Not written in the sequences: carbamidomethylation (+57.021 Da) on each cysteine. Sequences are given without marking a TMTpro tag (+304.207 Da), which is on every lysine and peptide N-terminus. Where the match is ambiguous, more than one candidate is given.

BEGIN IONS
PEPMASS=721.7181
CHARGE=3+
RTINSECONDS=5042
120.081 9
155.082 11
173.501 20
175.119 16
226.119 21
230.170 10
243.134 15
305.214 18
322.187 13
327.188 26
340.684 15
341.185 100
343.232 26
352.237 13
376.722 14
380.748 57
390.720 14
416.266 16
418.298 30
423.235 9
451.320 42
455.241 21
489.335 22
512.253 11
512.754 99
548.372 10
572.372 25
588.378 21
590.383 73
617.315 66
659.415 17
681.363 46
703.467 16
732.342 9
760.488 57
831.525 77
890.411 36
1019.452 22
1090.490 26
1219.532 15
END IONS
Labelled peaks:
120.081	imm. F
175.119	y1
243.134	int(LE)
305.214	intact tag
322.187	y2
418.298	b1
423.235	y3
489.335	b2
572.372	b3-H2O
590.383	b3
617.315	y5
703.467	b4
732.342	y6
760.488	b5
831.525	b6
890.411	y8
1019.452	y9
1090.490	y10
1219.532	y11
Proposed peptides:
#1 LATLGALEAEGTDGHTFR, high
Molecular formula: C88[13C]7H152N24[15N]2O31
Theoretical neutral mass: 2162.1292 Da
Precursor mass error: +1.5 ppm
Matched intensity: 48%
Bonds covered: 15 of 17
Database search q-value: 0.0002
Protein match: Ectonucleoside triphosphate diphosphohydrolase 5 (Entpd5, Q6P6S9)
Protein positions: 251-268
Species: Rattus norvegicus
Neutral mass: 2162.132 Da

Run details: This one is from Rattus norvegicus. Recorded for this sample: material: whole brain. Proteins were proteolysed with trypsin. Fragmentation was carried out by HCD, with Orbitrap Fusion as the instrument.